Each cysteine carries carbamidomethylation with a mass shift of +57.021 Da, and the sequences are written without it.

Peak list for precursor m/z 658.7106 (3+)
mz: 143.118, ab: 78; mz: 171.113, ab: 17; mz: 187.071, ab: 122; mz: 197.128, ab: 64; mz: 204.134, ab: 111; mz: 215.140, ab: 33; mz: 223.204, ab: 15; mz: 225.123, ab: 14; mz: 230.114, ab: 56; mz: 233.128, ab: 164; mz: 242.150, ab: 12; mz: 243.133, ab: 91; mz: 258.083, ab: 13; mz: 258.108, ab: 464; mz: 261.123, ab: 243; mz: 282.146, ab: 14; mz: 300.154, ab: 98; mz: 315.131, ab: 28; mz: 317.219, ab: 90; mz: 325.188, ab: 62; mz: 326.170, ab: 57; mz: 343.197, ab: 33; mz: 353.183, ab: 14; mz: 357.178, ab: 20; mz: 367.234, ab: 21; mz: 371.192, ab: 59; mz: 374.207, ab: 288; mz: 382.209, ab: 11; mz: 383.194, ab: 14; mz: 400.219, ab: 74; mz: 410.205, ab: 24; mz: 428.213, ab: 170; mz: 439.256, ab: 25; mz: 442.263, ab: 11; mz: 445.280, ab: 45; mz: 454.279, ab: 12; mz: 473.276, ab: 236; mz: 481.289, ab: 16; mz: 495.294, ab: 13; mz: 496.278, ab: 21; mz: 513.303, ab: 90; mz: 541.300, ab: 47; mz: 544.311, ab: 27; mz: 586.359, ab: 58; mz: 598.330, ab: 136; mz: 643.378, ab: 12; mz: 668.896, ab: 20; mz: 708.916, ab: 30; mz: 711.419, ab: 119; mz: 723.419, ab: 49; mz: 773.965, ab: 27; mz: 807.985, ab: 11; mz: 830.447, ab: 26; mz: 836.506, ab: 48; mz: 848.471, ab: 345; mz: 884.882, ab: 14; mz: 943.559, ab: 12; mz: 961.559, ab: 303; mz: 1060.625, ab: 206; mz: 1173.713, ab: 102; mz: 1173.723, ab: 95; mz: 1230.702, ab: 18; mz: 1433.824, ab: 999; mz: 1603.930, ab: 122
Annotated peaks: 204.13: y2+, 317.22: y3+, 454.28: y4+, 598.33: y6+, 711.42: y7+, 848.47: y8+, 961.56: y9+, 481.29: y9++, 1060.63: y10+, 1173.71: y11+, 668.90: y12++, 773.97: y14++, 1603.93: y15+, 258.11: b3+, 371.19: b4+, 428.21: b5+, 541.30: b6+, 1433.82: b14+, 943.56: y9-H2O+, 708.92: y13-NH3++, 353.18: b4-H2O+, 410.21: b5-H2O+, 230.11: a3+, 343.20: a4+, 400.22: a5+, 513.30: a6+, 143.12: int. LG-CO, 171.11: int. LG, 187.07: int. GE, 215.14: int. EL-CO, 225.12: int. EL-H2O, 233.13: int. PY-CO, 243.13: int. EL, 261.12: int. PY, 282.15: int. GEL-H2O, 300.15: int. GEL, 357.18: int. GELG, 374.21: int. IPY, 473.28: int. PYLV, 586.36: int. PYLVI, 723.42: int. PYLVIH
Call: AGELGIPYLVIHLGSHLGK
Confidence: high
Next best: n/a
Mods: none
Formula: C92H148N24O24
Calculated monoisotopic mass: 1973.1098 Da
Matched intensity: 89%
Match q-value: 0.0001
Protein match: Probable endonuclease 4 (nfo, A0A060HHG5)
Location: 101-119
Protein's organism: Nitrososphaera viennensis
Residues whose order the peaks leave open: A1-E3, G18-K19

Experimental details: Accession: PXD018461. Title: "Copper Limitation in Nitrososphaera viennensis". The origin of the sample is Nitrososphaera viennensis EN76. Experimental condition: strain: EN76; material: cells; treatment: copper limitation (TETA chelator); time: 13 days; extract: TRIzol protein extract. The digesting enzyme was trypsin. Acquired on Q Exactive Plus. Multiply charged fragments may be listed at their singly charged m/z, since the data were charge-deconvoluted.